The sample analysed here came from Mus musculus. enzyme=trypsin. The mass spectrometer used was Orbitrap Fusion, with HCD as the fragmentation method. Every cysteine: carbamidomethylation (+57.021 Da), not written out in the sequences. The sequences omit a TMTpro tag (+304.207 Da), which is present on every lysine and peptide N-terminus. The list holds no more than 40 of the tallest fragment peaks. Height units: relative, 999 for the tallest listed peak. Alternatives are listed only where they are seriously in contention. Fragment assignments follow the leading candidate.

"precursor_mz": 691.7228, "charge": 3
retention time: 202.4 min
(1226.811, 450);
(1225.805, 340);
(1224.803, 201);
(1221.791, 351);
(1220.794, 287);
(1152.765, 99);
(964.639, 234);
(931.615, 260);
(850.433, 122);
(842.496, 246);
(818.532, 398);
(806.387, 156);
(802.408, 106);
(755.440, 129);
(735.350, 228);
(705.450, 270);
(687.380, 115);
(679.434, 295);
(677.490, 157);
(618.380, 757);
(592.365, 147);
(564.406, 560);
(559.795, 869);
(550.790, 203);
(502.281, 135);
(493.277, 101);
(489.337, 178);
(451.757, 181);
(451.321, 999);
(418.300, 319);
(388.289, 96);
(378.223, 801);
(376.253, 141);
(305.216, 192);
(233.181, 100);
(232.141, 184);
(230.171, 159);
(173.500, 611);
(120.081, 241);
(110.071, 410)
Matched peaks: imm H at 110.07 | imm F at 120.08 | intact tag at 305.22 | b1 at 376.25 | b4(2+) at 378.22 | y1 at 451.32 | b5(2+) at 451.76 | b2 at 489.34 | b6-H2O(2+) at 493.28 | b6(2+) at 502.28 | b7-H2O(2+) at 550.79 | b7(2+) at 559.80 | y2 at 564.41 | b3 at 618.38 | y3 at 679.43 | b4 at 755.44 | y4 at 842.50
Ranking:
1) ALEHFTDLYDIK 0.99
Modified residues: only the fixed ones
Calculated monoisotopic mass: 2072.1439 Da
Precursor mass error: +1.3 ppm
Matched intensity: 54%
Bond coverage: 11 of 11
Precursor neutral mass: 2072.147 Da
Residues whose order the peaks leave open: none